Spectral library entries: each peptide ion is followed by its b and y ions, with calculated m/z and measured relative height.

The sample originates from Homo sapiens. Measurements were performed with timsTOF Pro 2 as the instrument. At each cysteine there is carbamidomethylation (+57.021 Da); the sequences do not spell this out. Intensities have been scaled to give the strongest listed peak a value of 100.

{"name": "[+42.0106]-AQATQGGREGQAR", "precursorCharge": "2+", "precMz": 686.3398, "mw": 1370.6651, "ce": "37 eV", "peaks": [[242.114, 69, "b2"], [313.151, 52, "b3"], [414.198, 100, "b4"], [431.236, 44, "y4"], [542.257, 17, "b5"], [560.279, 18, "y5"], [830.423, 58, "y8"], [941.444, 47, "b9"], [958.481, 13, "y9"], [998.465, 36, "b10"], [1059.529, 78, "y10"], [1130.566, 31, "y11"], [1258.625, 19, "y12"]]}

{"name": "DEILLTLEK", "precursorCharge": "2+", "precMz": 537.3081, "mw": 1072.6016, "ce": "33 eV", "peaks": [[245.077, 48, "b2"], [358.161, 62, "b3"], [389.239, 40, "y3"], [471.245, 51, "b4"], [490.287, 49, "y4"], [603.371, 51, "y5"], [685.377, 40, "b6"], [716.455, 48, "y6"], [829.539, 100, "y7"]]}

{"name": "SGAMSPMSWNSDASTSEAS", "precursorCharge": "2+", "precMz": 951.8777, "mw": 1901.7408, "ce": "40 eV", "peaks": [[434.170, 34, "b5"], [494.209, 53, "y5"], [581.241, 42, "y6"], [652.278, 61, "y7"], [662.264, 9, "b7"], [749.296, 25, "b8"], [767.305, 45, "y8"], [854.337, 44, "y9"], [935.375, 63, "b9"], [968.380, 39, "y10"], [1049.418, 29, "b10"], [1136.450, 43, "b11"], [1154.460, 43, "y11"], [1322.514, 100, "b13"], [1409.546, 9, "b14"], [1510.594, 28, "b15"], [1556.617, 30, "y15"]]}

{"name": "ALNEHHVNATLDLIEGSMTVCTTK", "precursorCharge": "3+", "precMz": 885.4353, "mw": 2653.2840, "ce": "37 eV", "peaks": [[248.160, 51, "y2"], [458.225, 100, "b8++"], [493.744, 70, "b9++"], [509.239, 23, "y4"], [544.268, 45, "b10++"], [565.273, 73, "b5"], [600.810, 49, "b11++"], [608.307, 37, "y5"], [613.791, 70, "y11++"], [658.323, 45, "b12++"], [709.355, 22, "y6"], [714.865, 75, "b13++"], [771.407, 76, "b14++"], [801.400, 54, "b7"], [835.928, 49, "b15++"], [840.395, 15, "y7"], [864.439, 53, "b16++"], [907.955, 62, "b17++"], [927.427, 59, "y8"], [927.453, 36, "y17++"], [973.475, 70, "b18++"], [984.449, 38, "y9"], [986.480, 30, "b9"], [1073.533, 35, "b20++"], [1087.528, 7, "b10"], [1113.491, 35, "y10"], [1200.612, 33, "b11"], [1226.576, 45, "y11"], [1339.660, 40, "y12"], [1428.723, 24, "b13"]]}

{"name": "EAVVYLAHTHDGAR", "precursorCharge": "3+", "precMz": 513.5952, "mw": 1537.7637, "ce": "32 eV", "peaks": [[278.135, 44, "y5++"], [303.178, 22, "y3"], [328.659, 26, "y6++"], [397.189, 40, "y7++"], [399.224, 25, "b4"], [432.707, 31, "y8++"], [489.249, 24, "y9++"], [555.263, 42, "y5"], [562.287, 44, "b5"], [620.315, 25, "y11++"], [656.311, 100, "y6"], [793.370, 22, "y7"], [864.407, 21, "y8"], [977.491, 21, "y9"]]}

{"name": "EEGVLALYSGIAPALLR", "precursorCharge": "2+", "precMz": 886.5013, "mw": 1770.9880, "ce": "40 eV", "peaks": [[316.114, 64, "b3"], [415.182, 39, "b4"], [472.324, 39, "y4"], [528.266, 49, "b5"], [569.377, 45, "y5"], [599.304, 61, "b6"], [640.414, 85, "y6"], [712.388, 43, "b7"], [753.498, 41, "y7"], [810.520, 100, "y8"], [875.451, 8, "b8"], [897.552, 83, "y9"], [962.483, 39, "b9"], [1019.504, 26, "b10"], [1060.615, 91, "y10"], [1173.699, 58, "y11"], [1203.626, 34, "b12"], [1244.736, 65, "y12"], [1357.820, 17, "y13"], [1371.715, 42, "b14"]]}

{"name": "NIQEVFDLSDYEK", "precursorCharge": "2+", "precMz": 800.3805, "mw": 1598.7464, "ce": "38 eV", "peaks": [[356.193, 88, "b3"], [439.219, 100, "y3"], [485.235, 89, "b4"], [641.278, 65, "y5"], [731.372, 71, "b6"], [869.389, 78, "y7"], [1016.457, 75, "y8"], [1046.515, 74, "b9"], [1115.526, 88, "y9"], [1161.542, 12, "b10"], [1244.568, 88, "y10"], [1372.627, 74, "y11"]]}

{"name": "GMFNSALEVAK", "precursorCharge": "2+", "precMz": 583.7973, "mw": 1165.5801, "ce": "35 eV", "peaks": [[317.218, 55, "y3"], [336.138, 51, "b3"], [446.261, 20, "y4"], [559.345, 72, "y5"], [630.382, 67, "y6"], [717.414, 100, "y7"], [831.457, 69, "y8"], [978.525, 8, "y9"]]}

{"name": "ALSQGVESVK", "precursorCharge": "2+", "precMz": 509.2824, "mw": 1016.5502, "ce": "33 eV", "peaks": [[246.181, 60, "y2"], [462.256, 62, "y4"], [561.324, 50, "y5"], [618.346, 54, "y6"], [746.404, 99, "y7"], [772.384, 47, "b8"], [833.436, 100, "y8"]]}